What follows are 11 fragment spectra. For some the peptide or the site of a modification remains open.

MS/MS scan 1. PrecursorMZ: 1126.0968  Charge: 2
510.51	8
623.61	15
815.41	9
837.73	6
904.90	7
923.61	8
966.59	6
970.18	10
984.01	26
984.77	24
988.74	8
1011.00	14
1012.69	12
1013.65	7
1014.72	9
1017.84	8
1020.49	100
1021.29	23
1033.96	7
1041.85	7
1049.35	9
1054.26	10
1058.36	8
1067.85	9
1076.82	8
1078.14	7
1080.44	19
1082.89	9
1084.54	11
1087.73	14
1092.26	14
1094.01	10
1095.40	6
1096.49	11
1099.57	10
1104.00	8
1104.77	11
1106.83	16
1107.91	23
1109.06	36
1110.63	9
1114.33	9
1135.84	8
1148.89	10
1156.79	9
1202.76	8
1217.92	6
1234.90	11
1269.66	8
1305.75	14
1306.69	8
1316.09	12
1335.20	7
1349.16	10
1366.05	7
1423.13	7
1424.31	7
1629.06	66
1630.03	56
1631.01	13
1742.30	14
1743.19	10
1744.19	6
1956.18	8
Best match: VLPSIIPILAQGLEDEDDGTR (highly likely, 90%)
Mods: none | Formula: C98H163N25O35 | Precursor error: +2.1 ppm | Neutral mass: 2250.179 Da
Peak labels:
mz,ion
1020.49,y(19)++
1629.06,y(15)
1630.03,y(15) isotope
1106.83,y(10)
623.61,b(6)
1305.75,y(12)
1742.30,y(16)
1316.09,b(13)
1234.90,y(11)
1743.19,y(16) isotope
1067.85,y(20)-H2O++
1017.84,b(10)
1306.69,y(12) isotope
1076.82,y(20)++
1202.76,b(12)
510.51,b(5)
1217.92,y(11)-NH3

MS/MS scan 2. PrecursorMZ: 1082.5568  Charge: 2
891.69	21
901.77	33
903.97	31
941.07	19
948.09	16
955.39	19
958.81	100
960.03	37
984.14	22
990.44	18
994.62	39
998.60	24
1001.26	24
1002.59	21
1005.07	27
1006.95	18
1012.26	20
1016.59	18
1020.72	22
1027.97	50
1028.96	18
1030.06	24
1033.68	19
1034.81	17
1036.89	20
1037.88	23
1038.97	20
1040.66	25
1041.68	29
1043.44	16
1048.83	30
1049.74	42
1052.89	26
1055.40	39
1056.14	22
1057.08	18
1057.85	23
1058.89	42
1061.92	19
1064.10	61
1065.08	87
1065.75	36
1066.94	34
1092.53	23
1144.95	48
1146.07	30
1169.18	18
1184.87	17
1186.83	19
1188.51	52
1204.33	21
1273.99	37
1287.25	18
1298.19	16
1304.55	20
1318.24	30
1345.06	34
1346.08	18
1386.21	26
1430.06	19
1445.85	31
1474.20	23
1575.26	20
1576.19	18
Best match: EEM(+15.99)LATEAESVGTVISAALVK (highly likely, 90%)
Mods: oxidation on M3 | Formula: C92H158N22O35S | Precursor error: +0.5 ppm | Taxon: Selaginella moellendorffii | Neutral mass: 2163.099 Da
Peak labels:
mz,ion
958.81,y(10)
1144.95,y(12)
1273.99,y(13)
1345.06,y(14)
901.77,y(9)
1445.85,b(14)-H2O
1146.07,y(12) isotope
1057.85,y(11)
1020.72,b(9)
1002.59,b(9)-H2O
891.69,b(8)
1346.08,y(14) isotope

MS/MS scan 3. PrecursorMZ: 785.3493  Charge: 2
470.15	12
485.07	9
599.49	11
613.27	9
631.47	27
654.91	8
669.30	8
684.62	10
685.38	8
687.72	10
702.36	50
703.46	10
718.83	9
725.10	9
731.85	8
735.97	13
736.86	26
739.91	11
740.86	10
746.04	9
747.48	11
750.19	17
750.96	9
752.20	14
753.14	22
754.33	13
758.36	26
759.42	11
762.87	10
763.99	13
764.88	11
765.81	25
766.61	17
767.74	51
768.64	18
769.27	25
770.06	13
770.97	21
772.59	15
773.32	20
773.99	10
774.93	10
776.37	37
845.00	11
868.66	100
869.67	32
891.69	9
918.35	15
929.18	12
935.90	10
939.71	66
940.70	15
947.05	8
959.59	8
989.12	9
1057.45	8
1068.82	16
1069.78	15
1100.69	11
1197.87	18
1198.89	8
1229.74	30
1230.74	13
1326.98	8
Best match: DQEEEAPATEEPPK (almost certain, 99%)
Mods: none | Formula: C65H100N16O29 | Precursor error: -0.1 ppm | Neutral mass: 1568.684 Da
Peak labels:
mz,ion
868.66,y(8)
939.71,y(9)
702.36,b(6)
776.37,p-H2O++
869.67,y(8) isotope
1229.74,b(11)
631.47,b(5)
1197.87,y(11)
1068.82,y(10)
940.70,y(9) isotope
1230.74,b(11) isotope
599.49,y(5)
1100.69,b(10)
703.46,b(6) isotope
1198.89,y(11) isotope

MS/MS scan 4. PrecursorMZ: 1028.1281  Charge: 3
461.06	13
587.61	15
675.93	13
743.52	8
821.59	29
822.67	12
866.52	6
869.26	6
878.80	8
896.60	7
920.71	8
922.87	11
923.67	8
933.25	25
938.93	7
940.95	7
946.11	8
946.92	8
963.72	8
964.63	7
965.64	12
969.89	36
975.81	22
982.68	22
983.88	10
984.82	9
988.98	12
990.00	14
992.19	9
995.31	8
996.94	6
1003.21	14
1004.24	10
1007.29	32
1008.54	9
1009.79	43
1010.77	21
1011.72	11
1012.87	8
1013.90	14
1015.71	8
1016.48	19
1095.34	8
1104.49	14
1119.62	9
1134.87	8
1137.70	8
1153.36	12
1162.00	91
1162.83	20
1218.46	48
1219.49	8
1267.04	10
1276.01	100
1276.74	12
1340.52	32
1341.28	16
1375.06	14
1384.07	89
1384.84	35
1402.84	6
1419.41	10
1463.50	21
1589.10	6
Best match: ASSASEDIDENVEEEQTNVDVPHPVSER (highly likely, 90%)
Mods: none | Formula: C125H196N36O55 | Precursor error: -0.7 ppm | Taxon: Selaginella moellendorffii | Neutral mass: 3081.362 Da
Peak labels:
mz,ion
1276.01,y(22)++
1162.00,y(20)++
1384.07,y(24)++
1218.46,y(21)++ or b(12)
1340.52,y(23)++
821.59,y(7)
933.25,y(16)++
982.68,y(17)++
587.61,y(5)
1104.49,y(19)++
461.06,y(8)++
822.67,y(7) isotope
1419.41,y(25)++
1119.62,b(11)
1134.87,y(10)
946.92,y(25)+++
1015.71,b(19)-H2O++
920.71,y(8)
743.52,b(8)-H2O
1095.34,y(19)-H2O++

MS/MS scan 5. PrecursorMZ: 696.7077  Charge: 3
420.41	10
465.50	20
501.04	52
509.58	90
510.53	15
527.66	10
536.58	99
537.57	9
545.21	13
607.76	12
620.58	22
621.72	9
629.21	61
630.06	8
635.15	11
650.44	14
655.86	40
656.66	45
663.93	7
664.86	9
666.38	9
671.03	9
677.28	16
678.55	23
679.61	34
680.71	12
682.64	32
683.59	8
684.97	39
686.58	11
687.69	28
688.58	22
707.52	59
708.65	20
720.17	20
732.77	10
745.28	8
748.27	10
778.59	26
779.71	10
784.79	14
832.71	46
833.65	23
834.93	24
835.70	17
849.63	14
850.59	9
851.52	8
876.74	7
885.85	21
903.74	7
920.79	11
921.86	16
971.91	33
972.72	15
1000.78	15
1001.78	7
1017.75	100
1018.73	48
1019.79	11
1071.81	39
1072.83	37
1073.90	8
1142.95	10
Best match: LIGHTAPAAPAAPAAAGETTATK (almost certain, 99%)
Mods: none | Formula: C91H150N26O30 | Precursor error: +0.1 ppm | Neutral mass: 2087.101 Da
Peak labels:
mz,ion
1017.75,y(11)
536.58,b(12)++
509.58,y(11)++
629.21,y(14)++
707.52,y(7)
501.04,b(11)++
1018.73,y(11) isotope
832.71,b(9)
1071.81,b(12)
971.91,b(22)++
682.64,b(16)-H2O++
778.59,y(8)
834.93,y(19)++ or b(19)++
833.65,b(9) isotope
885.85,b(20)++
720.17,b(17)++
708.65,y(7) isotope
465.50,b(10)++
1000.78,b(11)
784.79,b(18)++
849.63,y(9)
650.44,y(6)
545.21,y(12)++
920.79,y(10)
527.66,b(12)-H2O++
779.71,y(8) isotope
420.41,y(4)
850.59,y(9) isotope
1001.78,b(11) isotope
876.74,b(20)-H2O++

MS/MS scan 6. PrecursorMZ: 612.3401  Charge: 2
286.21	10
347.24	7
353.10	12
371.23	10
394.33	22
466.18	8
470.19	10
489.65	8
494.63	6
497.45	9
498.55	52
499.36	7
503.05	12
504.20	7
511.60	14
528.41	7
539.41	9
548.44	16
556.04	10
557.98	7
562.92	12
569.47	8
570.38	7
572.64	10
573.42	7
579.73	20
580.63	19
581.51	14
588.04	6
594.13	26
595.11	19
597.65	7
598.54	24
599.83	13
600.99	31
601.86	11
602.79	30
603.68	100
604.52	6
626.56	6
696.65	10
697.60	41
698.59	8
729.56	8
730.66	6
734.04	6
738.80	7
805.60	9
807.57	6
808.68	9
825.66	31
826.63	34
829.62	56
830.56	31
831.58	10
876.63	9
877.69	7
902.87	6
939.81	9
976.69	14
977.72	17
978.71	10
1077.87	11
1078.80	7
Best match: LDGLQVTNHVK (almost certain, 99%)
Mods: none | Formula: C53H90N16O17 | Precursor error: -1.1 ppm | Neutral mass: 1222.666 Da
Peak labels:
mz,ion
603.68,p-H2O++
498.55,y(9)++
697.60,y(6)
825.66,y(7)
598.54,y(5)
977.72,y(9)-H2O
1077.87,b(10)
556.04,y(10)++
470.19,y(8)++
286.21,b(3)
808.68,y(7)-NH3
497.45,y(4)
698.59,y(6) isotope
1078.80,b(10) isotope
807.57,y(7)-H2O
626.56,b(6)

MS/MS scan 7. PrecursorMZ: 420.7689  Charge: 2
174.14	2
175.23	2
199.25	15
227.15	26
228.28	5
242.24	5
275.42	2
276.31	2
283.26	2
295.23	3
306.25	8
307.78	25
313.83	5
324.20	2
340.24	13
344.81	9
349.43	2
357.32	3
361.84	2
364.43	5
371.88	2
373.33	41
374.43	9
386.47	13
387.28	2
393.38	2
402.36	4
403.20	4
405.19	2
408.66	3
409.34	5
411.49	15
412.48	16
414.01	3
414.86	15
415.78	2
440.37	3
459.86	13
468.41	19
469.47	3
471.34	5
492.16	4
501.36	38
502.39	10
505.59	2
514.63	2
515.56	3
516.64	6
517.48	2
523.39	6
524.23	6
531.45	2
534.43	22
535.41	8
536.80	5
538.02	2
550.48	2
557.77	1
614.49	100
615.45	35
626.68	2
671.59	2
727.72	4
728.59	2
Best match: LLIQPTR (about even, 50%) or LLLQPTR (about even, 50%)
Neutral mass: 839.523 Da
Peak labels under the best match:
mz,ion
614.49,y(5)
373.33,y(3)
501.36,y(4)
615.45,y(5) isotope
227.15,b(2)
307.78,y(5)++
468.41,b(4)
199.25,a(2)
340.24,b(3)
502.39,y(4) isotope
374.43,y(3) isotope
440.37,a(4)
469.47,b(4) isotope
276.31,y(2)
175.23,y(1)

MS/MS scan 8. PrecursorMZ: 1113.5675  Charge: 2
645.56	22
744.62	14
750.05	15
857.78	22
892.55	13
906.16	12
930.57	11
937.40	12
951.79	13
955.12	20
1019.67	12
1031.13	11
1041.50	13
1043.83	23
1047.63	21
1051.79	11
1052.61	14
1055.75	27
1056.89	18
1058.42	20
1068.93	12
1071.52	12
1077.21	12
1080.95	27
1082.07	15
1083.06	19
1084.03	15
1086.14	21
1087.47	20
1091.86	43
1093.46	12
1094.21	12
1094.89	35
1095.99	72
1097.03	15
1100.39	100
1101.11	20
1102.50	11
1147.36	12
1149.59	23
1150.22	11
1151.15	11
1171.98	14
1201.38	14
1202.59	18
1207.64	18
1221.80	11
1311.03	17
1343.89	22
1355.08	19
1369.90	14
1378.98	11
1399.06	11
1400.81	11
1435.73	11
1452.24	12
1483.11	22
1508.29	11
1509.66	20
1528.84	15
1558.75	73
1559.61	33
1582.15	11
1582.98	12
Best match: (+42.01)-GDVQEQENLGAWLVAANTIR (more likely than not, 80%)
Neutral mass: 2225.120 Da
Peak labels:
mz,ion
1055.75,b(9)
1043.83,y(9)
857.78,y(8)
645.56,y(6)
1056.89,b(9) isotope
1369.90,b(12)
744.62,y(7)
1171.98,y(11)
1399.06,y(13)

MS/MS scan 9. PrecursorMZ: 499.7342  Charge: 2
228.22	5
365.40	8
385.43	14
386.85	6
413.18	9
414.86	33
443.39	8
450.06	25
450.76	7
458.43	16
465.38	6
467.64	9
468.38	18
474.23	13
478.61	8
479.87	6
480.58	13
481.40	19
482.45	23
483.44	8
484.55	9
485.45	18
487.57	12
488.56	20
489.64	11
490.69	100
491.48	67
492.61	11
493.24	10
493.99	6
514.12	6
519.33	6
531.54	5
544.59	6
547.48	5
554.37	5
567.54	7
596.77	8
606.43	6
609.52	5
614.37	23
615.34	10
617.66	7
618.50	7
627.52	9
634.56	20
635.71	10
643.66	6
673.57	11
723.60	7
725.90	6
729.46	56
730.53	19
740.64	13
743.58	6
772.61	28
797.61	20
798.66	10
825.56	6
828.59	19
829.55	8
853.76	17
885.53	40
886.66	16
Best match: IGVDEYM(+15.99)R (almost certain, 99%)
Mods: oxidation on M7 | Formula: C42H67N11O15S | Precursor error: -0.0 ppm | Neutral mass: 997.454 Da
Peak labels:
mz,ion
490.69,p-H2O++
729.46,y(5)
885.53,y(7)
414.86,y(6)++
614.37,y(4)
828.59,y(6)
730.53,y(5) isotope
485.45,y(3)
468.38,y(3)-NH3
886.66,y(7) isotope
385.43,b(4)
615.34,y(4) isotope
365.40,y(5)++
443.39,y(7)++
829.55,y(6) isotope

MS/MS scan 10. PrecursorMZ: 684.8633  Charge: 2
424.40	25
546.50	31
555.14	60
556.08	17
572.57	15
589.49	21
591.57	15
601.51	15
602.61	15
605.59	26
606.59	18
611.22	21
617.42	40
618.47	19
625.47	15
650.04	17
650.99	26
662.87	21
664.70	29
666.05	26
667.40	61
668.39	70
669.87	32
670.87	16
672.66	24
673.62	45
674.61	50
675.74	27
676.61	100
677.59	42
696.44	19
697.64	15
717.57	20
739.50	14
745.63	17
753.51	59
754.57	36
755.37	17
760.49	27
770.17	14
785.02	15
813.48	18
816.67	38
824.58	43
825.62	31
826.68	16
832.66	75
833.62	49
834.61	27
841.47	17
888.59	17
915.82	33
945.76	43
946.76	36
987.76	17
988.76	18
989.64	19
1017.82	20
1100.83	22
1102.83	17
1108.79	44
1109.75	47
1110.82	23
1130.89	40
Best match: FLYLSNNALGEK (highly likely, 90%)
Mods: none | Formula: C63H97N15O19 | Precursor error: +2.6 ppm | Neutral mass: 1367.712 Da
Peak labels:
mz,ion
832.66,y(8)
555.14,y(10)++
833.62,y(8) isotope
1108.79,y(10)
945.76,y(9)
424.40,b(3)
745.63,y(7)

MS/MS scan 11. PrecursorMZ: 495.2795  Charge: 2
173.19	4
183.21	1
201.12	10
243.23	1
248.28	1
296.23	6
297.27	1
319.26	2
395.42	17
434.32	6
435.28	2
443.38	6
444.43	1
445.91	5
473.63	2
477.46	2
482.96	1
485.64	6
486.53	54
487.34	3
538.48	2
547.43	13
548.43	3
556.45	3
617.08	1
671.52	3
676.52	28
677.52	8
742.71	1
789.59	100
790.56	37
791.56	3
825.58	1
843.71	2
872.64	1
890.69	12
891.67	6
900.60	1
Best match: VTLELDATK (almost certain, 99%)
Mods: none | Formula: C43H76N10O16 | Precursor error: +0.4 ppm | Taxon: Selaginella moellendorffii | Neutral mass: 988.544 Da
Peak labels:
mz,ion
789.59,y(7)
486.53,p-H2O++
790.56,y(7) isotope
676.52,y(6)
395.42,y(7)++
547.43,y(5)
890.69,y(8)
201.12,b(2)
677.52,y(6) isotope
434.32,y(4)
891.67,y(8) isotope
443.38,b(4)
296.23,b(3)-H2O
445.91,y(8)++
173.19,a(2)
556.45,b(5)
548.43,y(5) isotope
671.52,b(6)
319.26,y(3)
538.48,b(5)-H2O
435.28,y(4) isotope
444.43,b(4) isotope
825.58,b(8)-H2O
248.28,y(2)

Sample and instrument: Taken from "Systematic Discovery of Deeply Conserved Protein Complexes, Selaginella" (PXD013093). Taxonomy: Selaginella moellendorffii. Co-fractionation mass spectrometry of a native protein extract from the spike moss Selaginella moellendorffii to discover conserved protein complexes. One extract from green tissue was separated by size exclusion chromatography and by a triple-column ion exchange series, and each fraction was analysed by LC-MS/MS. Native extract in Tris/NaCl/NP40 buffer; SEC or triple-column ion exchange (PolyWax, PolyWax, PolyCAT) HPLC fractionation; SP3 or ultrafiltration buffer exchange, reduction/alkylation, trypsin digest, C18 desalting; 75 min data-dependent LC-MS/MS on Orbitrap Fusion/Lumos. The proteins underwent trypsin digestion. MS/MS acquired on Orbitrap Fusion Lumos. Low-resolution MS/MS; allow 0.5 m/z on fragment masses.